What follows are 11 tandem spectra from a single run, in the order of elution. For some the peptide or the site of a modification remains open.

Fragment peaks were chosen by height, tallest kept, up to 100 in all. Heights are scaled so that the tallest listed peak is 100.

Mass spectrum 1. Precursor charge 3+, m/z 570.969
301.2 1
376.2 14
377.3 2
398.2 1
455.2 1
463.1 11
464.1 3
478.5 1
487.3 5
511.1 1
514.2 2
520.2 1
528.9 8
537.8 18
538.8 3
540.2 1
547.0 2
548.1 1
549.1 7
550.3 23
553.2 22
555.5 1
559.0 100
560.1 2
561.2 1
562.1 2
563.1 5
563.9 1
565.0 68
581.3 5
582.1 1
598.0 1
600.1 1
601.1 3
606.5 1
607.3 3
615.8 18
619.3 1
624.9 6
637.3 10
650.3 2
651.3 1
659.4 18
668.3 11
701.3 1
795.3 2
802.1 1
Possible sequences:
1) [TMT6plex]-APSDTTNGTSSSK[TMT6plex], probability 99%
Matched intensity: 55%; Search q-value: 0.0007
Fragment matches:
376.2,y1
377.3,y1 13C
463.1,y2
464.1,y2 13C
487.3,b8^2
528.9,b9-H2O^2
537.8,b9^2
550.3,y3
565.0,precursor-H2O^3
581.3,b10^2
615.8,b11-H2O^2
624.9,b11^2
637.3,y4
659.4,b12-H2O^2
668.3,b12^2

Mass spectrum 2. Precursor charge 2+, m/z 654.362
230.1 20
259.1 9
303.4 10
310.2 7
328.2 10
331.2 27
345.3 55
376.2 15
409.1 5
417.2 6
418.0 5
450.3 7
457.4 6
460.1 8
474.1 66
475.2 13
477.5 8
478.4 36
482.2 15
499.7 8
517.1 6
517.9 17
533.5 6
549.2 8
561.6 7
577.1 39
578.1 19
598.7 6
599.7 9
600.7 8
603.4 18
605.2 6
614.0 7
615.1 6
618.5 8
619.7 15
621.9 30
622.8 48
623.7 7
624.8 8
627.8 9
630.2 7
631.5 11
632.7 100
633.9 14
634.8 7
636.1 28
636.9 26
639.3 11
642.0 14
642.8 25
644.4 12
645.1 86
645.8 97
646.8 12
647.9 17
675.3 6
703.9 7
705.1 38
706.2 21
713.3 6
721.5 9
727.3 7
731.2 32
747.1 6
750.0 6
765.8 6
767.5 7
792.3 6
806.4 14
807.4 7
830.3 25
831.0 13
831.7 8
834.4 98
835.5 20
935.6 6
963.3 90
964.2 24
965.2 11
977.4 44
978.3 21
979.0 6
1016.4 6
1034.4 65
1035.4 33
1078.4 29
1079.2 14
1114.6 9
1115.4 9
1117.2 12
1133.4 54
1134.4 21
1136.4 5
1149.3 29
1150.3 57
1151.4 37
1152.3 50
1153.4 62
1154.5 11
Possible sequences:
1) [TMT6plex]-TFVQEEAVR, probability 99%
Matched intensity: 42%; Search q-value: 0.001
Fragment matches:
345.3,y3
460.1,b2-H2O
474.1,y4
475.2,y4 13C
549.2,a3
577.1,b3
578.1,b3 13C
645.1,precursor-H2O^2
705.1,b4
706.2,b4 13C
713.3,y6-H2O
731.2,y6
830.3,y7
834.4,b5
835.5,b5 13C
963.3,b6
964.2,b6 13C
977.4,y8
978.3,y8 13C
1016.4,b7-H2O
1034.4,b7
1035.4,b7 13C
1115.4,b8-H2O
1133.4,b8
1134.4,b8 13C

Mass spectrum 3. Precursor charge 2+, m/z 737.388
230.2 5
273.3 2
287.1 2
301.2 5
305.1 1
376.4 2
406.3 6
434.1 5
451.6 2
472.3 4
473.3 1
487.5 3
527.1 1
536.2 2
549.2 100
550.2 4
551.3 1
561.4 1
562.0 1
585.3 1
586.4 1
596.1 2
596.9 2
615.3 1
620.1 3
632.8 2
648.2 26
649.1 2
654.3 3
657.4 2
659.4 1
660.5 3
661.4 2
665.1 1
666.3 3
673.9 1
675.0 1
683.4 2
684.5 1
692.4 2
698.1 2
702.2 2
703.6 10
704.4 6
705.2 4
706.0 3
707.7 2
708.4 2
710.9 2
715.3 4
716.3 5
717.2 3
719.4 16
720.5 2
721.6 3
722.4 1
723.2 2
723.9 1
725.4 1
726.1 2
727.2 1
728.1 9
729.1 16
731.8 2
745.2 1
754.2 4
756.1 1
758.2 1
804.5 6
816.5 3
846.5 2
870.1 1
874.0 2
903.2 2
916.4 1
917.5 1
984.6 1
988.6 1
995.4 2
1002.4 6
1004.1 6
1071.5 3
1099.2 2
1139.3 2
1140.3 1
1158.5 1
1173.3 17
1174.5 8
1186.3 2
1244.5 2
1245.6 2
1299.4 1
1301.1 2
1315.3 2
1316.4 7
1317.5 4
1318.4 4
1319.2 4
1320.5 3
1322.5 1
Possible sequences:
1) [TMT6plex]-APSGC[Carbamidomethyl]GGGELALR, probability 90%
Matched intensity: 12%; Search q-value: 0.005
Fragment matches:
301.2,b1
472.3,y4
473.3,y4 13C
702.2,b5
715.3,y7
728.1,precursor-H2O^2
729.1,precursor-NH3^2
816.5,b7
1002.4,b9

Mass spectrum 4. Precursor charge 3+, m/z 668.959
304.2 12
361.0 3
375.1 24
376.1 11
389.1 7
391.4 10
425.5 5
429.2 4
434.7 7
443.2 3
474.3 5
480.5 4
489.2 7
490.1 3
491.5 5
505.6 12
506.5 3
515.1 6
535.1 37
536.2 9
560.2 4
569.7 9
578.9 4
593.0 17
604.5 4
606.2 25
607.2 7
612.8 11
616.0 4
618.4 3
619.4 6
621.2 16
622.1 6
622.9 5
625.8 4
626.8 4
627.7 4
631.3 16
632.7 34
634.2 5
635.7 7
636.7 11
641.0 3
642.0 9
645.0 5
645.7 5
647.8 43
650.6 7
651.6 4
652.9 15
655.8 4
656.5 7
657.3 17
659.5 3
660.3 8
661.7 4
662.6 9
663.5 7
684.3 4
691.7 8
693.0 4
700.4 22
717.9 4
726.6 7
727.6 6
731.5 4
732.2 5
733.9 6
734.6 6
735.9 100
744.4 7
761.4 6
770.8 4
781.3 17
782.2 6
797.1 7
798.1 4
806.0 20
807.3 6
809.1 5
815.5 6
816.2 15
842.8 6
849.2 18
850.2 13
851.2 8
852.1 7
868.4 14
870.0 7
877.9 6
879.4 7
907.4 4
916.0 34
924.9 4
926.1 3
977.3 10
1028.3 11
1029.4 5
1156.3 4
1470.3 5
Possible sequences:
1) [TMT6plex]-MLFC[Carbamidomethyl]SC[Carbamidomethyl]QDQAC[Carbamidomethyl]AER, probability 99%
Matched intensity: 44%; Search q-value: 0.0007
Fragment matches:
361.0,b1
375.1,y3
474.3,b2
489.2,y8^2
535.1,y4
536.2,y4 13C
569.7,b7-H2O^2 or y9^2
606.2,y5
607.2,y5 13C
612.8,y10^2
621.2,b3
622.1,b3 13C
636.7,b8^2
691.7,b9-H2O^2 or b9-NH3^2
700.4,b9^2
735.9,b10^2
781.3,b4
782.2,b4 13C
816.2,b11^2
849.2,y7
868.4,b5
916.0,b13^2
977.3,y8
1028.3,b6
1029.4,b6 13C
1156.3,b7

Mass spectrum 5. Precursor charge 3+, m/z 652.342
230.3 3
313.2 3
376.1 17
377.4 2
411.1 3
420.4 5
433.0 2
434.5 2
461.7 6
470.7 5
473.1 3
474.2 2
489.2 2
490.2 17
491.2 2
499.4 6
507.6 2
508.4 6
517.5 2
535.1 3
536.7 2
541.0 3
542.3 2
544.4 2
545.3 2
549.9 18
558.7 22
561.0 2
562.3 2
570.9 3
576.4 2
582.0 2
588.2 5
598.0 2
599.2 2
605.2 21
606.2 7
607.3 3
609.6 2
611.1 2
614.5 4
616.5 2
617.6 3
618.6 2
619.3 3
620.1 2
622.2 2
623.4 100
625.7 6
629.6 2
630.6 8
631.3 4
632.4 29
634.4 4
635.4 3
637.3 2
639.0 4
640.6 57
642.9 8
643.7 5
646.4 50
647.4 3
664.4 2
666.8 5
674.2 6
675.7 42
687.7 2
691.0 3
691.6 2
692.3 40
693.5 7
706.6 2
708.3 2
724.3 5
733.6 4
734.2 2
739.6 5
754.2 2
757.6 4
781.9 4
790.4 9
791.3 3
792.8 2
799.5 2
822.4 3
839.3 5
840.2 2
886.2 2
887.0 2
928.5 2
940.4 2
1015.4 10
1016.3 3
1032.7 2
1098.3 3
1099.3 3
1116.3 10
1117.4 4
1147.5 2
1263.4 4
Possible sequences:
1) [TMT6plex]-VNVNTEETFSDNK[TMT6plex], probability 99%
Matched intensity: 61%; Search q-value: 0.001; Protein: Adenomatous polyposis coli protein (Apc, Q61315)
Fragment matches:
376.1,y1
470.7,y6^2
490.2,y2
491.2,y2 13C
535.1,y7^2
542.3,b3
549.9,b8-H2O^2
558.7,b8^2
588.2,y3-NH3
605.2,y3
606.2,y3 13C
623.4,b9-H2O^2
632.4,b9^2
646.4,precursor-H2O^3
674.2,y4-H2O
675.7,b10^2
692.3,y4
693.5,y4 13C
790.4,b12^2
839.3,y5
840.2,y5 13C
940.4,y6
1015.4,b7
1016.3,b7 13C
1116.3,b8
1117.4,b8 13C
1263.4,b9

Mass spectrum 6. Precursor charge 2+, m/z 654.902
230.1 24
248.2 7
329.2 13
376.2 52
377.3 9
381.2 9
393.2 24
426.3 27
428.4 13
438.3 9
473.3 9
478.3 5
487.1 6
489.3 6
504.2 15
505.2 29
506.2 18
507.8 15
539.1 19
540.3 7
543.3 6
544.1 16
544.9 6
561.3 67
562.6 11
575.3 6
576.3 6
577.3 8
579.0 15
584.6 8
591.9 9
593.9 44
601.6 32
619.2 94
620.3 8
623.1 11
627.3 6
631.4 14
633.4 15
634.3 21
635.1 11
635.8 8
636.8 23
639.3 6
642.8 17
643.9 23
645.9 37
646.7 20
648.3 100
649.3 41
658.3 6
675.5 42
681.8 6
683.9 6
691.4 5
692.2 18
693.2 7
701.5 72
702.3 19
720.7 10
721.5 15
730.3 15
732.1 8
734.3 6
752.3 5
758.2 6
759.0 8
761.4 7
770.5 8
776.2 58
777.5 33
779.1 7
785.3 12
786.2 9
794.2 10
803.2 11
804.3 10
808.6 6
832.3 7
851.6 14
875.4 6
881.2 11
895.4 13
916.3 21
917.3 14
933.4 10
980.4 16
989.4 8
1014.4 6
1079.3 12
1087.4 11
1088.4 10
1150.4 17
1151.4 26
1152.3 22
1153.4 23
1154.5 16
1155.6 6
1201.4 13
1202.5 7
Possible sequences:
1) [TMT6plex]-YLQGLEK[TMT6plex], probability 70%
2) [TMT6plex]-YIQGLEK[TMT6plex], probability 15%
3) [TMT6plex]-YQLGIEK[TMT6plex], probability 5%
Fragment matches under the best match:
376.2,y1
377.3,y1 13C
393.2,b1
478.3,a2
505.2,y2
506.2,b2
634.3,b3
645.9,precursor-H2O^2
658.3,y4-NH3
675.5,y4
691.4,b4
933.4,b6

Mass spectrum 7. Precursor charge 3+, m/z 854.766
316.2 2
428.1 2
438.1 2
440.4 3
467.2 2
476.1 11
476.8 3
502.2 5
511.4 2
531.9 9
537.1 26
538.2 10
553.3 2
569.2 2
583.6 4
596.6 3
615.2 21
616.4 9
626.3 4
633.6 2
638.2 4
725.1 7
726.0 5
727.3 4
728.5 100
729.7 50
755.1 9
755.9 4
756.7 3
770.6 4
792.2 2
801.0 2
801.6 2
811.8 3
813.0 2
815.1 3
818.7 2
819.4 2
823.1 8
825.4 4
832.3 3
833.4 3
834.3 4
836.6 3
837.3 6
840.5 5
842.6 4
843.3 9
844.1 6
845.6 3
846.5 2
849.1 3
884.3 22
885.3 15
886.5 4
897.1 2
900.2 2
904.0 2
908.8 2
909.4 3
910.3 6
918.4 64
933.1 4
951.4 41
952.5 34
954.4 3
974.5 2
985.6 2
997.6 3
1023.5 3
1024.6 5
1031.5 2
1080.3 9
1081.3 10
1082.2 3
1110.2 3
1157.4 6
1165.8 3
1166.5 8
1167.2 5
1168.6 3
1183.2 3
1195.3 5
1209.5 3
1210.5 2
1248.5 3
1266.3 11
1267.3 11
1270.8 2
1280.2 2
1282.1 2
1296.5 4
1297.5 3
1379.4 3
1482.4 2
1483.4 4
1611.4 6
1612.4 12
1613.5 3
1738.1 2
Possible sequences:
1) [TMT6plex]-NSAILPPTC[Carbamidomethyl]LGEEPESTPAHGR, probability 99%
Matched intensity: 46%; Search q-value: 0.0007; Protein: Protein phosphatase 1H (Ppm1h, Q3UYC0)
Fragment matches:
476.1,y9^2
502.2,b3
537.1,y5
538.2,y5 13C
615.2,b4
638.2,y6
725.1,y7
728.5,b5
729.7,b5 13C
825.4,b6
837.3,y8-NH3
951.4,y9
974.5,y18^2
1023.5,b8
1080.3,y10
1166.5,b9-NH3 or b20^2
1209.5,y11
1210.5,y11 13C
1266.3,y12
1267.3,y12 13C
1296.5,b10
1297.5,b10 13C
1379.4,y13

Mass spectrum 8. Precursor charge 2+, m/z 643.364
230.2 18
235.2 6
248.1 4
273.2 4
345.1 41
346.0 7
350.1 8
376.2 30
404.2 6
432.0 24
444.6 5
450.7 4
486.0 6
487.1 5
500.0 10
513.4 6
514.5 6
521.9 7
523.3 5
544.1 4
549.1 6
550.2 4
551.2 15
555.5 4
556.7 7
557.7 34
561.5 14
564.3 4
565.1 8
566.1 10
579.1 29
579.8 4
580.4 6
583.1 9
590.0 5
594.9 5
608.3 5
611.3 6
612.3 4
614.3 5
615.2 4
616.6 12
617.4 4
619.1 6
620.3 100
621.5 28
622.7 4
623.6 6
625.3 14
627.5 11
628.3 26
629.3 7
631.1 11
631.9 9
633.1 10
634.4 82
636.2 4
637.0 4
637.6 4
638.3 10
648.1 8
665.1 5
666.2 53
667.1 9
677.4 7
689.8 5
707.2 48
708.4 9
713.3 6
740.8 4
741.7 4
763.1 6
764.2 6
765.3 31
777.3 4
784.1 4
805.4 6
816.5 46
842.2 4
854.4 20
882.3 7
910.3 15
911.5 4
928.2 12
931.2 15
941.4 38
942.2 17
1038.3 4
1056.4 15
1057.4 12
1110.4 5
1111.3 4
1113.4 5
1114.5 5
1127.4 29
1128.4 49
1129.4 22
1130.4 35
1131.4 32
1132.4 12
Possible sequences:
1) [TMT6plex]-DSFSPFK[TMT6plex], probability 98%
Matched intensity: 43%; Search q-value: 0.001; Protein: Autophagy-related protein 2 homolog B (Atg2b, Q80XK6)
Fragment matches:
345.1,b1
376.2,y1
432.0,b2
523.3,y2
551.2,a3
579.1,b3
620.3,y3
621.5,y3 13C
634.4,precursor-H2O^2
648.1,b4-H2O
666.2,b4
667.1,b4 13C
707.2,y4
708.4,y4 13C
763.1,b5
854.4,y5
882.3,a6
910.3,b6
911.5,b6 13C
941.4,y6
942.2,y6 13C

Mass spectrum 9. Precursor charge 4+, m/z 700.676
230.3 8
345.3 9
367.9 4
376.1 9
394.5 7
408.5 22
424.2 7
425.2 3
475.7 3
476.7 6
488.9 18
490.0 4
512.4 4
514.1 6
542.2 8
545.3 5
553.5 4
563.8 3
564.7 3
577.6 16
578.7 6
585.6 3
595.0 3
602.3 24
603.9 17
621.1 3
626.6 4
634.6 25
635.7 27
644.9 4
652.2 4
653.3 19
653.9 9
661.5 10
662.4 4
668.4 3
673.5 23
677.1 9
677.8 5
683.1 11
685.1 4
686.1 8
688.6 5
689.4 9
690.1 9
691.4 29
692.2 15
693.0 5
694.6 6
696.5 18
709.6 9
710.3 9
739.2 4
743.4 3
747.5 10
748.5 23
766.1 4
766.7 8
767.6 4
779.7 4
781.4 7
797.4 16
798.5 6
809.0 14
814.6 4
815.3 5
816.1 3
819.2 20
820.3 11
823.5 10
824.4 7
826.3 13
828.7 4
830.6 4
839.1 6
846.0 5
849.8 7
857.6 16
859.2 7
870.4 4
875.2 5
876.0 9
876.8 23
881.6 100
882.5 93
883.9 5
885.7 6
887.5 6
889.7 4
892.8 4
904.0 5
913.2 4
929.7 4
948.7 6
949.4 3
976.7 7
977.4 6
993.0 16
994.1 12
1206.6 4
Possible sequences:
1) [TMT6plex]-DLK[TMT6plex]PNGANILVTEENK[TMT6plex]K[TMT6plex], probability 99%
Matched intensity: 23%; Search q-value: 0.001
Fragment matches:
345.3,b1
376.1,y1
408.5,b3^2
488.9,y4^2
603.9,y6^2
691.4,b9^2
696.5,precursor-H2O^4
710.3,y8^2
766.7,y9^2
797.4,b11^2 or b3-H2O
809.0,b16^3
819.2,y16^3
823.5,y10^2
859.2,y11^2
887.5,y12^2
976.7,y4
993.0,y14^2
1206.6,y6

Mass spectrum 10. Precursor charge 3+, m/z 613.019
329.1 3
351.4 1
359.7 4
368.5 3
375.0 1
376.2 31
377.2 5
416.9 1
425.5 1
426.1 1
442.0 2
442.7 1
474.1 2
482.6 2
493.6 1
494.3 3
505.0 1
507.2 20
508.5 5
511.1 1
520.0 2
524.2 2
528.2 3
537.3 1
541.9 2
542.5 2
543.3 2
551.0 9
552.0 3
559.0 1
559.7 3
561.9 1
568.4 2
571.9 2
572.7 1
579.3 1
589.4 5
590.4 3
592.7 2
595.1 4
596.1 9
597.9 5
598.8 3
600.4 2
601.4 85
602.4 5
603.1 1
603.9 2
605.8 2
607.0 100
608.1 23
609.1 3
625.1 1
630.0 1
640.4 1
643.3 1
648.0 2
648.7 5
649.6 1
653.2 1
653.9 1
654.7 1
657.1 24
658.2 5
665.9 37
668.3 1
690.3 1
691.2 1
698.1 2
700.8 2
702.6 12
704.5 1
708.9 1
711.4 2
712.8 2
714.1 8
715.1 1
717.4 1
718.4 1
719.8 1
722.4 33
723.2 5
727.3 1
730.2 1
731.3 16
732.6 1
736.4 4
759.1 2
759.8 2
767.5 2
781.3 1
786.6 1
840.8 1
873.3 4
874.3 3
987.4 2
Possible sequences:
1) [TMT6plex]-VIFLGNNNQTMK[TMT6plex], probability 99%
Matched intensity: 49%; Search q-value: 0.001; Protein: Dedicator of cytokinesis protein 4 (Dock4, P59764)
Fragment matches:
329.1,b1
376.2,y1
377.2,y1 13C
494.3,b7^2
507.2,y2
551.0,b8^2
589.4,b3
607.0,precursor-H2O^3
665.9,b10^2
702.6,b4
722.4,b11-H2O^2
731.3,b11^2 or a5
736.4,y4
873.3,b6
987.4,b7

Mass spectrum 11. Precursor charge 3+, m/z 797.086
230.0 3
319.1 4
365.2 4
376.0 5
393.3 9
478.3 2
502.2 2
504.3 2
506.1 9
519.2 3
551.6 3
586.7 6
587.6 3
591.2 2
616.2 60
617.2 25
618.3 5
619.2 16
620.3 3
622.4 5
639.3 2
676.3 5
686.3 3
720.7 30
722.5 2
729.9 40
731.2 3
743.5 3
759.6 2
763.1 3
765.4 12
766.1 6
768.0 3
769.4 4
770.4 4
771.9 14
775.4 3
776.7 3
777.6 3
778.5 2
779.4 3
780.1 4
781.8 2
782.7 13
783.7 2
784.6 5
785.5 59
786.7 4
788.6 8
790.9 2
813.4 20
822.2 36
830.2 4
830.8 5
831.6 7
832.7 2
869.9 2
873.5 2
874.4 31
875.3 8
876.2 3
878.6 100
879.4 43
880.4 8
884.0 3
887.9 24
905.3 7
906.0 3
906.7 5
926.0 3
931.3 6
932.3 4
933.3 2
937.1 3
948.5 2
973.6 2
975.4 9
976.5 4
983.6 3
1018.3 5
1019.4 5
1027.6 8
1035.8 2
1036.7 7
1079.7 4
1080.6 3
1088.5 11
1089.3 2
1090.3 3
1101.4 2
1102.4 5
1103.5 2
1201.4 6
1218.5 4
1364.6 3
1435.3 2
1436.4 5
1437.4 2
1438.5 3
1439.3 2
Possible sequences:
1) [TMT6plex]-SM[Oxidation]C[Carbamidomethyl]APLPVAAQSTTLPSLSGR, probability 98%
Matched intensity: 38%; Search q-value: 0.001; Protein: Leucine-rich repeat-containing protein 7 (Lrrc7, Q80TE7)
Fragment matches:
319.1,y3
519.2,y5
616.2,y6
617.2,y6 13C
729.9,b12^2
771.9,b13-H2O^2 or b13-NH3^2
813.4,y8-NH3
822.2,b14-H2O^2
878.6,b15-H2O^2
887.9,b15^2

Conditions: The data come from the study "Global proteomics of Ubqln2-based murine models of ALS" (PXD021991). The study covers Homo sapiens and Mus musculus. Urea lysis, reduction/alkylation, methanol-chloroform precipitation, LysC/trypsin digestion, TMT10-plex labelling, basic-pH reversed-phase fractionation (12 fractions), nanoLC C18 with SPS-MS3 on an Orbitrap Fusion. Recorded for this sample: material: hippocampus; tmt channels: Ubqln2 knockout and wild type littermates mixed; method: TMT10-plex SPS-MS3, Orbitrap Fusion; fraction: 12. The protein sample was treated with trypsin for digestion. Fragmented using CID. MS2 resolution: low (0.5 m/z tolerance).